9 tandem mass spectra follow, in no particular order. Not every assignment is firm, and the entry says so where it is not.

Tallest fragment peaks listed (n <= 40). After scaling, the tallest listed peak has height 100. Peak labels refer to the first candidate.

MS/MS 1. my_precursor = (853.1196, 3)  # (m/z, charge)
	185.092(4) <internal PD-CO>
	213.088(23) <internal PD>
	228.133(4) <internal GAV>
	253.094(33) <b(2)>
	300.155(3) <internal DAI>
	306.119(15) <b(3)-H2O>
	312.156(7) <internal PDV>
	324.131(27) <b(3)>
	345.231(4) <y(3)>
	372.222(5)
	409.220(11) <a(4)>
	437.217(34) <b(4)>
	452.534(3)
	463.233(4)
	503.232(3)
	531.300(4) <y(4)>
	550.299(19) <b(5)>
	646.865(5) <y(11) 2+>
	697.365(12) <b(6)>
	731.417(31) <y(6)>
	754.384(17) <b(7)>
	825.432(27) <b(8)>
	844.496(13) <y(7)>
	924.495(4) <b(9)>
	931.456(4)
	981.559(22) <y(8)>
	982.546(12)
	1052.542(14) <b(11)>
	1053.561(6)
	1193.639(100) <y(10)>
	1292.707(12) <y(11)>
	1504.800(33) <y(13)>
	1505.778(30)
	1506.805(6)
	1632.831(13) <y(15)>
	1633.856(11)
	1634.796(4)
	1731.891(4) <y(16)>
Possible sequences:
1. HDAILFGAVGAPDVPDHISLWGLR via the M+1 peak - 0.99

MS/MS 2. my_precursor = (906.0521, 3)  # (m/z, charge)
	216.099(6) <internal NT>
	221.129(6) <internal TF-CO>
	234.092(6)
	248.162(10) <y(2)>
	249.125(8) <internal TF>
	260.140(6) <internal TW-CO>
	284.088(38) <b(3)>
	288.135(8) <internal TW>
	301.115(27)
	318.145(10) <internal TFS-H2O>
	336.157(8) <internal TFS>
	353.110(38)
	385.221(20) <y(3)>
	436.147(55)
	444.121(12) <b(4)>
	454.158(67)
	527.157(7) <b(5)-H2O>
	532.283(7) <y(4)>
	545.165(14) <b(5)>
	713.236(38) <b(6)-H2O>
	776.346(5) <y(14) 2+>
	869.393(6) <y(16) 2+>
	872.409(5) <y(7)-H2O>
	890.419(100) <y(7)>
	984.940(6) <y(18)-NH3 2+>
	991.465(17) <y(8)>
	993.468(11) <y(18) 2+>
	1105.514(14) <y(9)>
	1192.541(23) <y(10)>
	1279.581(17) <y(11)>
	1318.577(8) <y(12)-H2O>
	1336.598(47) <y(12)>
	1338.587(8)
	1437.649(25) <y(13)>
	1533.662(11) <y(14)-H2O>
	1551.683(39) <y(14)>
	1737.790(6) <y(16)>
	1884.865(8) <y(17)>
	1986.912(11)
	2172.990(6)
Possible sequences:
1. AN[Ammonia-loss]DC[Carbamidomethyl]TWTFSVNTGSSNTPC[Carbamidomethyl]TFHTK - 0.70

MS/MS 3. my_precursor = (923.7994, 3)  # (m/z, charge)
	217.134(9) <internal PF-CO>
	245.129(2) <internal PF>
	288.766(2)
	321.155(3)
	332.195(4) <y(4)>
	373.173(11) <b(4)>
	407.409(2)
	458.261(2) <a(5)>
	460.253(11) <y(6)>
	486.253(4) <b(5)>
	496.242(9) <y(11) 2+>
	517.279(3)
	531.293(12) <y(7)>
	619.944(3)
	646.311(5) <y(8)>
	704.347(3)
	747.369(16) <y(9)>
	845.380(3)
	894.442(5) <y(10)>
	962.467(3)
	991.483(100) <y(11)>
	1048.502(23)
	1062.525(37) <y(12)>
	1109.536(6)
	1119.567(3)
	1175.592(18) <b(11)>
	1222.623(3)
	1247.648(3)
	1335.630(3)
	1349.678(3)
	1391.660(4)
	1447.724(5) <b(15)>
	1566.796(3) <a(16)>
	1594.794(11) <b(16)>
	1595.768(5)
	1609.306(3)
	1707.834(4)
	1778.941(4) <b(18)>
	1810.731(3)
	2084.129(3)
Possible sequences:
1. TGVDIPIH[Carbamidomethyl]VDAASGGFIAPFTDAGAGGAK - 0.25
2. TGVDIPIHVD[Carbamidomethyl]AASGGFIAPFTDAGAGGAK - 0.05
These differ only in where the modification sits.

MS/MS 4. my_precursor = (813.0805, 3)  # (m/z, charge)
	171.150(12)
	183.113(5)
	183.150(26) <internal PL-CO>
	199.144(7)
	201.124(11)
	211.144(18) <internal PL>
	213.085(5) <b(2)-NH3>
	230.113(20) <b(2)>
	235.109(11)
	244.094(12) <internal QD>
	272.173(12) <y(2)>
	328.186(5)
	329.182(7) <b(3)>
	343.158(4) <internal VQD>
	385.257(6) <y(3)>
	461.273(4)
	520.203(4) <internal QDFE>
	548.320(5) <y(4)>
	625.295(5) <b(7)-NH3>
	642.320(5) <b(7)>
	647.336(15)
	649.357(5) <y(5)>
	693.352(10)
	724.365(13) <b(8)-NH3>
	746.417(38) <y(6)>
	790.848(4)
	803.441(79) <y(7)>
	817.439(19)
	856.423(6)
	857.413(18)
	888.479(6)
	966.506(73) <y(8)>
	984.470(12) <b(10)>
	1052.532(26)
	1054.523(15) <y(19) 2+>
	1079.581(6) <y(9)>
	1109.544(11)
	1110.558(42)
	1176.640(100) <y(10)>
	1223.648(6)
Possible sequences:
1. TQVAGNAVQDFEPLYGPTYLPR via the M+1 peak - 0.99

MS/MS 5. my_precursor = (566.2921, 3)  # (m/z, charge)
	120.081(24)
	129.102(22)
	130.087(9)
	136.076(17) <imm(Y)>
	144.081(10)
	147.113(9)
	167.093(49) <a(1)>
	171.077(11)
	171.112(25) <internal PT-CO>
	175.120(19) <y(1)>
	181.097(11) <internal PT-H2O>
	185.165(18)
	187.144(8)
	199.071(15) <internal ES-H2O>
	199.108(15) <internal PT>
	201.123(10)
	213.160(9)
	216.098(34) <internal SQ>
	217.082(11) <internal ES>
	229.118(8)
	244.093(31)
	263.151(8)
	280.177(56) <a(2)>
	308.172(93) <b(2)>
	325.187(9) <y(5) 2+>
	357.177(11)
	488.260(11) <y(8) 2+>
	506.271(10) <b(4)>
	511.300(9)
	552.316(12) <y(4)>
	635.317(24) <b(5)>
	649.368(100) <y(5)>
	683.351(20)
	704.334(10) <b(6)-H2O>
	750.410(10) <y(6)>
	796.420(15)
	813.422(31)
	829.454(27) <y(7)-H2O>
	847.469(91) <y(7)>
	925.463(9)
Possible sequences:
1. [Carbamidomethyl]-HLPTESQPTPTLYR - 0.55
2. H[Carbamidomethyl]LPTESQPTPTLYR - 0.20
These differ only in where the modification sits.

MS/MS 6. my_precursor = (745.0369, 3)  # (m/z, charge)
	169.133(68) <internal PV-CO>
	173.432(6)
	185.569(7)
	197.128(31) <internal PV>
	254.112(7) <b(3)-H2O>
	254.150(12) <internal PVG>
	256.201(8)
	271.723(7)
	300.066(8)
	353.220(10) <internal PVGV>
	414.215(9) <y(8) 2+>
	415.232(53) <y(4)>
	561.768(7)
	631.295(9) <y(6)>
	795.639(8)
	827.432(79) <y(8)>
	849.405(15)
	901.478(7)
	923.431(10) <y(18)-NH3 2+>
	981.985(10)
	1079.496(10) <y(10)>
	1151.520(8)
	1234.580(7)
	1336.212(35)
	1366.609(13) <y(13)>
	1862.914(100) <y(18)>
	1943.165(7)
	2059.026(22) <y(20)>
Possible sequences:
1. SSPVGVINLSEATEPVTDGPNK with a sodium ion in place of a proton (+21.982 Da) (unlocalised) - 0.40

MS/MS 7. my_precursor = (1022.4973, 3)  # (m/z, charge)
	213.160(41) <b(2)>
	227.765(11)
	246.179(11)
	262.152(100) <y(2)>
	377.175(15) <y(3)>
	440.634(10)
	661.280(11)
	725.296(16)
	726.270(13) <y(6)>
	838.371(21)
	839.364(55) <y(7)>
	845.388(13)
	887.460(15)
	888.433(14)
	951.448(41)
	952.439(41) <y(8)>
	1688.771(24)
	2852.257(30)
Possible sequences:
1. VLYDAEISQIHQSVTDTNVILSM[Oxidation]DN[Deamidated]SR - 0.60

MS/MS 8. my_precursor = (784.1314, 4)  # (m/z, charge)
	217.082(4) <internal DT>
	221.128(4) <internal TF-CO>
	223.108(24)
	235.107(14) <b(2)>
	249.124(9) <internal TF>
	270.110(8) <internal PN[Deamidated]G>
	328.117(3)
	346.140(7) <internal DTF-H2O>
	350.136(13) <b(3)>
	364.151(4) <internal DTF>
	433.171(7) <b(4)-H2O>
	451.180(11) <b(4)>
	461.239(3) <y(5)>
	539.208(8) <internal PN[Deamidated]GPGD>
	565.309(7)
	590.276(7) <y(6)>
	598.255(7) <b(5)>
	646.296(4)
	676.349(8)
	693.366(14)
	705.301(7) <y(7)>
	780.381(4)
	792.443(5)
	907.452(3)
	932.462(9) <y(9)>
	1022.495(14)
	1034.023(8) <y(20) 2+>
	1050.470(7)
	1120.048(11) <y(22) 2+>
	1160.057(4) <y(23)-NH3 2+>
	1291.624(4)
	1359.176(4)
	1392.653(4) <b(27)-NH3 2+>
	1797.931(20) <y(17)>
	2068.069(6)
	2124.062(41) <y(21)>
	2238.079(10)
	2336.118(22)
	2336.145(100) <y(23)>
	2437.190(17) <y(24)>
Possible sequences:
1. YADTFVTPN[Deamidated]GPGDARPTAQQIVKDEGAEGK - 0.85

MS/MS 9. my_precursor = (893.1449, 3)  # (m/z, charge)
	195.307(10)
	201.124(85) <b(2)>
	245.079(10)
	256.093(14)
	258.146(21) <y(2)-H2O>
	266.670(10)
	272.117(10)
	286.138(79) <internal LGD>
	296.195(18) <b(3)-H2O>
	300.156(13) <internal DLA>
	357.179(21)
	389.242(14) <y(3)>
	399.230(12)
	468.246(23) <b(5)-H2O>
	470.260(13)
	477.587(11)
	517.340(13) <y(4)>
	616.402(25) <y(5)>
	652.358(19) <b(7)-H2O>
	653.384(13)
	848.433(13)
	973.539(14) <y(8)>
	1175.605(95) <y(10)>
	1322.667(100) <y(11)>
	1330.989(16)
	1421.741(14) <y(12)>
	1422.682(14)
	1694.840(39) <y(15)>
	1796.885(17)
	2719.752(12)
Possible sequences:
1. SILGDLAVLTN[Deamidated]GTVFSDELDVKLEK - 0.90

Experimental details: Biological source: Verticillium dahliae JR2. Enzyme: trypsin. MS used: Q Exactive HF. Peaks come from MaxQuant's processed lists, in which most multiply charged fragments are given as 1+.